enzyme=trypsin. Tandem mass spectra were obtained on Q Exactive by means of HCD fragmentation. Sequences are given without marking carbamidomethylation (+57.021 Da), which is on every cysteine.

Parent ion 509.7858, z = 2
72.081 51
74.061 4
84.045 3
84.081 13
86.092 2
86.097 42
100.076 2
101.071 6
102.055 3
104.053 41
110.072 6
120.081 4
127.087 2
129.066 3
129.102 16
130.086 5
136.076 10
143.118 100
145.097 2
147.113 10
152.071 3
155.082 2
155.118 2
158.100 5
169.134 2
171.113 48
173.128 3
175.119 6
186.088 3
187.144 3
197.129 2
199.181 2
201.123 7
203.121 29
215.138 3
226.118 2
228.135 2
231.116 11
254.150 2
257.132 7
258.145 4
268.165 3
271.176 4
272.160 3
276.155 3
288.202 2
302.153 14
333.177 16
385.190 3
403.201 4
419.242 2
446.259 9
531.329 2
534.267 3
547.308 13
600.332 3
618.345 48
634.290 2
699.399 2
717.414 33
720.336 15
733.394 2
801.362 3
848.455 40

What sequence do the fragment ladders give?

The precursor at m/z 509.7858 with charge 2+ has a neutral mass of 1017.557 Da.

y series, C-terminal residue first, counted from water plus a proton (19.018):
y1 147.113: +128.095 = K
y2 276.155: +129.042 = E
y3 333.177: +57.022 = G
y4 446.259: +113.082 = L/I
y5 547.308: +101.049 = T
y6 618.345: +71.037 = A
y7 717.414: +99.069 = V
y8 848.455: +131.041 = M
End of the y ladder to MH+: 170.11 = a gap that may be A + V, or G + L/I (this step gives no order)

b-ion series, N-terminus onward, starting at 1.007 (a proton):
b2 171.113: +170.106 = a gap that may be A + V, or G + L/I (this step gives no order)
b3 302.153: +131.040 = M

Reading, N- to C-terminus: {170.106}MVATLGEK (unresolved stretches are given as masses). Read L as L or I.

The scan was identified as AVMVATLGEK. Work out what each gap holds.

AV weighs 170.106, for the gap of 170.106.
Peptide mass: 1017.553 Da (calculated).

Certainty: very high
Peak assignments: 72.08 immonium V, 74.06 immonium T, 84.05 immonium E-H2O, 84.08 immonium K-NH3, 86.10 immonium L/I, 102.06 immonium E, 104.05 immonium M, 129.10 y1-H2O, 130.09 y1-NH3, 143.12 a2, 147.11 y1, 171.11 b2, 187.14 internal TL-CO, 197.13 internal TL-H2O, 203.12 internal VM-CO, 215.14 internal TL, 231.12 internal VM, 254.15 internal VAT-H2O, 258.15 y2-H2O, 272.16 internal VAT, 276.16 y2, 302.15 b3, 333.18 y3, 403.20 internal MVAT, 446.26 y4, 547.31 y5, 600.33 y6-H2O, 618.35 y6, 699.40 y7-H2O, 717.41 y7, 848.46 y8